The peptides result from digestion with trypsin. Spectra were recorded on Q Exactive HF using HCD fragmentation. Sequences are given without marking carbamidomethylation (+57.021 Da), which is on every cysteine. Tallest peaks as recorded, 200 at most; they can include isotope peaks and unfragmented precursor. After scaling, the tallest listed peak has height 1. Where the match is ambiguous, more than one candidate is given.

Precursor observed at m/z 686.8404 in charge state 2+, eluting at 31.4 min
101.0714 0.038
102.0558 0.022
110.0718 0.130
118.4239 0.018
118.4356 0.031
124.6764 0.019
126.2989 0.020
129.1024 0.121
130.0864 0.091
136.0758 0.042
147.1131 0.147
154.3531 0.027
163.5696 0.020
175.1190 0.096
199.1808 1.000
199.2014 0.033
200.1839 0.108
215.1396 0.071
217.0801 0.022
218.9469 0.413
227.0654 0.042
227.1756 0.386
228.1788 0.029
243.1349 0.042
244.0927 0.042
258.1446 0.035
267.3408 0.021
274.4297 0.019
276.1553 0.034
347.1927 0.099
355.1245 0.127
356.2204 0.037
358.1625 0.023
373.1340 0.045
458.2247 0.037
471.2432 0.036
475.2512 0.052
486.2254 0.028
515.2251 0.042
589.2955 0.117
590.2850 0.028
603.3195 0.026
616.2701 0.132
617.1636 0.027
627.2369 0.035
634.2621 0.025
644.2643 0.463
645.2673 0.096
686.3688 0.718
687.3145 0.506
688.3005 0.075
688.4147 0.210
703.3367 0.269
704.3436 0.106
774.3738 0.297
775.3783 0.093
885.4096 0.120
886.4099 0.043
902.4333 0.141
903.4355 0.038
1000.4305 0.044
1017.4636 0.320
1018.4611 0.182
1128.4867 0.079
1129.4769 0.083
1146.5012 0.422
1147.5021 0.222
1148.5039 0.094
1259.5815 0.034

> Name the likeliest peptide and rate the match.
LLEDQANNQAEK
Match confidence: 0.99

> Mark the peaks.
199.1808 a2; 1146.5012 y10; 227.1756 b2; 1017.4636 y9; 774.3738 y7; 703.3367 y6; 1147.5021 y10 iso1; 1018.4611 y9 iso1; 147.1131 y1; 902.4333 y8; 355.1245 internal EDQ-H2O; 129.1024 y1-H2O; 885.4096 y8-NH3; 589.2955 y5; 200.1839 a2 iso1; 704.3436 y6 iso1; 347.1927 y3; 1148.5039 y10 iso2; 775.3783 y7 iso1; 130.0864 y1-NH3; 1129.4769 y10-NH3; 1128.4867 y10-H2O; 215.1396 internal LE-CO; 475.2512 y4; 373.1340 internal EDQ; 1000.4305 y9-NH3; 886.4099 y8-NH3 iso1; 243.1349 internal LE; 244.0927 internal DQ; 903.4355 y8 iso1; 101.0714 imm Q; 458.2247 y4-NH3; 356.2204 b3; 471.2432 b4; 258.1446 y2-H2O; 276.1553 y2; 1259.5815 y11; 228.1788 b2 iso1; 358.1625 internal LED; 102.0558 imm E

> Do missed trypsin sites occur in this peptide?
No site was missed.

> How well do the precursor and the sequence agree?
The m/z should be 686.8388 in theory, so the error is +2.3 ppm.

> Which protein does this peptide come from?
[F-actin]-monooxygenase Mical (Mical, Q86BA1), residues 1690 to 1701.